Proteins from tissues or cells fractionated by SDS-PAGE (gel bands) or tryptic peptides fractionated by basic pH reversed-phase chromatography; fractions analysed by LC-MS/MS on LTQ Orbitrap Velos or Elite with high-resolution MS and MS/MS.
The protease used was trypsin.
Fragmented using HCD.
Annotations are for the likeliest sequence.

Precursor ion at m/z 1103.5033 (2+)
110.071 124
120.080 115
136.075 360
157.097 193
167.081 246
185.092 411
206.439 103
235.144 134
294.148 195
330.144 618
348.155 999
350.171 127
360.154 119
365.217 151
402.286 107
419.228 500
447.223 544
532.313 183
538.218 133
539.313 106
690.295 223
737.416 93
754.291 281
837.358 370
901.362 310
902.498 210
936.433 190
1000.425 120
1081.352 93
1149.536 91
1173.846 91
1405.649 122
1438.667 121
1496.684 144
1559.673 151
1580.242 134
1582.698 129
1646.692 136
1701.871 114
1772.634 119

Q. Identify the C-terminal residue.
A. Lysine (K).

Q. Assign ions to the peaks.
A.
m/z 120.080: F immonium
m/z 136.075: Y immonium
m/z 157.097: a2
m/z 167.081: b2-H2O
m/z 185.092: b2
m/z 294.148: y2
m/z 330.144: b3-H2O
m/z 348.155: b3
m/z 350.171: SYV internal
m/z 419.228: a4
m/z 447.223: b4
m/z 538.218: y4
m/z 690.295: y6-CH4SO
m/z 754.291: y6
m/z 837.358: y7-CH4SO
m/z 901.362: y7
m/z 936.433: y8-CH4SO
m/z 1000.425: y8
m/z 1149.536: y10-CH4SO
m/z 1559.673: y14
m/z 1582.698: y15-CH4SO
m/z 1646.692: y15

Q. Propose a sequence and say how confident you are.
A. PSYVLSGSAMNVVFSEDEM(+15.99)K (prob. 0.99)

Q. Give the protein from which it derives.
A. Carbamoyl-phosphate synthase [ammonia], mitochondrial (CPS1, P31327), residues 1130 to 1149.

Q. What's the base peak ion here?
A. The signal at m/z 348.155 is annotated b3: the first 3 residues (PSY), charge 1+.

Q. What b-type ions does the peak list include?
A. b2, b3 and b4.

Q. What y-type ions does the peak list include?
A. y2, y4, y6, y7, y8, y14 and y15.